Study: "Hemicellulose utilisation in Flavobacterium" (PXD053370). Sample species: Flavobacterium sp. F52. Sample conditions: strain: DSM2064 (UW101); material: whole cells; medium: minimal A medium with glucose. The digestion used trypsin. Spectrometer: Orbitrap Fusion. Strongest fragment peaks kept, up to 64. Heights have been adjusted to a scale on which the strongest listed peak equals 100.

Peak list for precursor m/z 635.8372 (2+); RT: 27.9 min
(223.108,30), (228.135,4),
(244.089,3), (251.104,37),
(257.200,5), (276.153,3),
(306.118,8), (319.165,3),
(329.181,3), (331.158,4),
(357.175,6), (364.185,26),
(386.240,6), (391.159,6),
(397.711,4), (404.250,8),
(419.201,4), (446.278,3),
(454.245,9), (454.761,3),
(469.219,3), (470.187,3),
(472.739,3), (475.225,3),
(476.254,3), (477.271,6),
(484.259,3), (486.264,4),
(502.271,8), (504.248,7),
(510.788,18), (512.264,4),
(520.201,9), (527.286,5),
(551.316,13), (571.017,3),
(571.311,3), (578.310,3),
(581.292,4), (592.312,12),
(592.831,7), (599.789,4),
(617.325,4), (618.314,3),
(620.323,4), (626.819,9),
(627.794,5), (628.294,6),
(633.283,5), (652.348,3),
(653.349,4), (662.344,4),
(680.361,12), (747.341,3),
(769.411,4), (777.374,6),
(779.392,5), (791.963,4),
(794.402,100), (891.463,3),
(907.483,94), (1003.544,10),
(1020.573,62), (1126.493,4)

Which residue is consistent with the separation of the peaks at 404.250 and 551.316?
The spacing comes out at 147.066. That corresponds to phenylalanine (F), residue mass 147.068.

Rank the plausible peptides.
SYLLNEFEKK
ID confidence: almost certain

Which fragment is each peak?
[(223.108, "a2"), (228.135, "int(LN)"), (251.104, "b2"), (357.175, "int(LNE)"), (364.185, "b3"), (386.240, "y3-18"), (391.159, "int(NEF)"), (397.711, "y6^2+"), (404.250, "y3"), (454.245, "y7^2+"), (477.271, "b4"), (502.271, "y8-17^2+"), (504.248, "int(LNEF)"), (510.788, "y8^2+"), (520.201, "int(NEFE)"), (551.316, "y4"), (592.312, "y9^2+"), (662.344, "y5-18"), (680.361, "y5"), (777.374, "y6-17"), (794.402, "y6"), (907.483, "y7"), (1003.544, "y8-17"), (1020.573, "y8")]

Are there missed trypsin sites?
1 missed: after K9.

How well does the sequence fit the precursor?
Using the theoretical m/z of 635.8375, one obtains an error of -0.5 ppm.

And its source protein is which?
Tryptophan 2 3-dioxygenase (Vermilion)-like protein (NU08_1718, A0A444W0I1, Flavobacterium anhuiense), residues 195 to 204 (other genes whose proteins hold it: 2).